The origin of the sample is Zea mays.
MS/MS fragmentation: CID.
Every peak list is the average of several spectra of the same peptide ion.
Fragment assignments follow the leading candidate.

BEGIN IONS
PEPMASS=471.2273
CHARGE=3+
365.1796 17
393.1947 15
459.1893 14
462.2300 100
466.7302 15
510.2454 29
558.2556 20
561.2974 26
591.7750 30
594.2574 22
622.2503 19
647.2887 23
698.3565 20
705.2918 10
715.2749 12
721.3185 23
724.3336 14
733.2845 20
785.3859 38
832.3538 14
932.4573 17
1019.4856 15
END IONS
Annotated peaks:
365.1796: y3
393.1947: y7 2+
459.1893: int(SFSH)
462.2300: y4
466.7302: y8 2+
510.2454: y9 2+
561.2974: y5
591.7750: y10 2+
647.2887: y11-NH3 2+
698.3565: y6
785.3859: y7
932.4573: y8
1019.4856: y9
Proposed peptide: TQYSFSHVPSMK, high
PTMs: none; Chemical formula: C63H94N16O19S; Calculated mass: 1410.6602 Da; Bond coverage: 8 of 11; Order not shown by the fragments: T1-Q2, S10-K12